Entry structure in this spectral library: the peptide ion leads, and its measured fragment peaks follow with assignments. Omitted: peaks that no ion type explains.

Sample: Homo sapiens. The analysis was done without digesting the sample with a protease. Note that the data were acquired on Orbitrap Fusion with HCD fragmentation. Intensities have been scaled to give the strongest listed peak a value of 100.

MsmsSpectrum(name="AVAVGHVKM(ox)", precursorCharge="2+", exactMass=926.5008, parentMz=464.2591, peaks=[(84.080, 12, "K-NH3 immonium"), (110.071, 23, "H immonium"), (143.117, 100, "a2"), (171.112, 62, "b2"), (242.149, 27, "b3"), (294.153, 26, "y2"), (365.193, 19, "internal AVGH"), (379.204, 13, "y7++"), (393.219, 17, "y3"), (466.276, 12, "y4-CH4SO"), (530.271, 9, "y4"), (587.298, 33, "y5"), (686.368, 11, "y6"), (693.403, 14, "y7-CH4SO"), (757.400, 41, "y7")])
Chance of being right: 0.99

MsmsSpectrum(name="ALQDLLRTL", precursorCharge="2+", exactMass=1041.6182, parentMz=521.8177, peaks=[(84.044, 13, "Q-NH3 immonium"), (86.096, 100, "L/I immonium"), (101.071, 19, "Q immonium"), (132.102, 11, "y1"), (157.134, 39, "a2"), (185.129, 19, "b2"), (199.181, 8, "internal LL-CO"), (227.176, 9, "internal LL"), (233.150, 14, "y2"), (244.093, 7, "internal QD"), (313.187, 8, "b3"), (357.177, 5, "internal LQD"), (389.251, 25, "y3"), (420.751, 21, "y7-H2O++"), (428.214, 5, "b4"), (429.756, 25, "y7++"), (456.270, 9, "b8++"), (502.335, 32, "y4"), (512.812, 10, "precursor-H2O++"), (513.307, 6, "precursor-NH3++"), (541.298, 8, "b5"), (615.419, 25, "y5"), (654.381, 6, "b6"), (730.445, 48, "y6"), (810.480, 15, "b7"), (841.478, 13, "y7-NH3"), (858.503, 49, "y7")])
Chance of being right: 0.99